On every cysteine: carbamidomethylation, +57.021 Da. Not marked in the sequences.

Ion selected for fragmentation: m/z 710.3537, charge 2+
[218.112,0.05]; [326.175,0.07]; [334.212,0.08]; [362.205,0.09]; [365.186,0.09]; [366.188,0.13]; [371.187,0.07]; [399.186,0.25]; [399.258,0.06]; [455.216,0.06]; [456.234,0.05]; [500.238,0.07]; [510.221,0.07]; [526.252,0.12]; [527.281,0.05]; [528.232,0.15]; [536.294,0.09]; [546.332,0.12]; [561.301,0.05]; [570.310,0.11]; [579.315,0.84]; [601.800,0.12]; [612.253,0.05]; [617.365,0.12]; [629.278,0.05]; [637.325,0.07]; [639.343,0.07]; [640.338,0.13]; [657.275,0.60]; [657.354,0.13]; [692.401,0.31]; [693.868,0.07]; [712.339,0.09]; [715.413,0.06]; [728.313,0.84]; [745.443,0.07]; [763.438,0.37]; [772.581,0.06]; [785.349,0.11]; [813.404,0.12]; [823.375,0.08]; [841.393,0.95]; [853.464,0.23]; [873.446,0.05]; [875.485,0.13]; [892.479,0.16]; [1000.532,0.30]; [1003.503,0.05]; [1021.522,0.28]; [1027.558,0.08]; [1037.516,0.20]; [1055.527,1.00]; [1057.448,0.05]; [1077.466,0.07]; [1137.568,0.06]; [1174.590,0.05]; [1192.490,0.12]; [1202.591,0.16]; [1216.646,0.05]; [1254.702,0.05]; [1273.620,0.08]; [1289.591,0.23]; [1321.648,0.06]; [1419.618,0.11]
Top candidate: SDPVEEAIK[hydroxyisobutyryl]FAQ (highly likely, 90%)
Modified residues: hydroxyisobutyrylation on K9
Elemental formula: C63H98N14O23
Theoretical neutral mass: 1418.6929 Da
Matched intensity: 69%
Backbone bonds with an ion: 8 of 11
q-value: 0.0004
Source protein: Peroxisomal bifunctional enzyme (Ehhadh, Q9DBM2)
Organism: Mus musculus
Precursor neutral mass: 1418.693 Da
Residues whose order the peaks leave open: S1-V4
Identified fragments:
ion	m/z
y2	218.112
y3	365.186
b4	399.186
int AIK[hydroxyisobutyryl]	399.258
int PVEE	455.216
a5	500.238
b5-H2O	510.221
int PVEEA	526.252
b5	528.232
int AIK[hydroxyisobutyryl]F	546.332
y4-H2O	561.301
y4	579.315
b10 2+	601.800
a6	629.278
b11 2+	637.325
b6	657.275
y5	692.401
b7	728.313
y6	763.438
a8	813.404
b8-H2O	823.375
b8	841.393
y7	892.479
y8-H2O	1003.503
y8	1021.522
b9-H2O	1037.516
b9	1055.527
b10	1202.591
b11	1273.620

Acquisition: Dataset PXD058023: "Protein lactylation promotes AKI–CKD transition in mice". Material from Mus musculus was analysed. Experimental condition: material: kidney. Peptides were produced with trypsin as the protease. Recorded on timsTOF Pro. Fragment m/z values are singly charged equivalents where a charge could be assigned, and as recorded otherwise.